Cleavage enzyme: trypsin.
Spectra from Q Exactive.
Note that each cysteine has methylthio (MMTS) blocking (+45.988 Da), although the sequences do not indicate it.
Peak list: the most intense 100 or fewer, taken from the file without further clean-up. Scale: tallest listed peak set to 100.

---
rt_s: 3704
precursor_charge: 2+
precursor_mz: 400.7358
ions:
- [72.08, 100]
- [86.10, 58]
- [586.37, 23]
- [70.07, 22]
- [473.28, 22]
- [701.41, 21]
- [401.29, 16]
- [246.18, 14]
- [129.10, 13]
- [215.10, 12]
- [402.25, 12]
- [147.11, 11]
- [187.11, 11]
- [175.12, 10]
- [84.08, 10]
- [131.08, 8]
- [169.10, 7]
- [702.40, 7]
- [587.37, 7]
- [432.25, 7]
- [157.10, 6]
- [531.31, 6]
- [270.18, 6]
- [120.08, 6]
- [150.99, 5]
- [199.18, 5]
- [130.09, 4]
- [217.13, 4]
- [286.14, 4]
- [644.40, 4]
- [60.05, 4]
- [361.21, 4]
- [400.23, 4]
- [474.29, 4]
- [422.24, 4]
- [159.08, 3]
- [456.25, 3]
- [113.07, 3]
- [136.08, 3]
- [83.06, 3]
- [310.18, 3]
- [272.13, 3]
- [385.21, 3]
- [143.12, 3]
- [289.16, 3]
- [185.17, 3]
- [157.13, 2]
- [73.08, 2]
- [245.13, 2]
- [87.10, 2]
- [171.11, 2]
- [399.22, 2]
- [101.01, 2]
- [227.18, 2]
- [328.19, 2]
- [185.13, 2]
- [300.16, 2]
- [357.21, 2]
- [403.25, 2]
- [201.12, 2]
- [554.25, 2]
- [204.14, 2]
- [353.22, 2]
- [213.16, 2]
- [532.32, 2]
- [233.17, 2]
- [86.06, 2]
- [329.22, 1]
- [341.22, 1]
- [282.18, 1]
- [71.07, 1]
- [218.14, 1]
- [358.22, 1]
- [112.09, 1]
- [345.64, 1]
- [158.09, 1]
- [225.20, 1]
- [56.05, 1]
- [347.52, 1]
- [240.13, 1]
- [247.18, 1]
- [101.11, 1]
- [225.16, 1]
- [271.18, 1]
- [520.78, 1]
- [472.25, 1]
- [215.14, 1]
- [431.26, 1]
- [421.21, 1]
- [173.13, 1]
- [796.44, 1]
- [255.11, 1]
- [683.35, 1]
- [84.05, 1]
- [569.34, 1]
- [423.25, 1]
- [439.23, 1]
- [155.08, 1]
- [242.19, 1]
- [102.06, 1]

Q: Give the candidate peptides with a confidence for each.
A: VDLALNR [98%]

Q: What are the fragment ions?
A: 72.08 immonium V, 86.10 immonium L/I, 586.37 y5, 473.28 y4, 215.10 b2, 187.11 a2, 175.12 y1, 587.37 y5 isotope, 474.29 y4 isotope, 310.18 b3-H2O, 272.13 y2-NH3, 289.16 y2, 157.13 internal LA-CO, 73.08 immonium V isotope, 87.10 immonium L/I isotope, 328.19 b3, 185.13 internal LA, 300.16 internal DLA, 112.09 immonium R-NH3, 158.09 y1-NH3, 569.34 y5-NH3
Likely interfering peptide: VGLVADVK (2+, m/z 400.75): 147.11 y1, 157.10 b2, 246.18 y2, 270.18 b3, 361.21 y3, 432.25 y4, 531.31 y5, 644.40 y6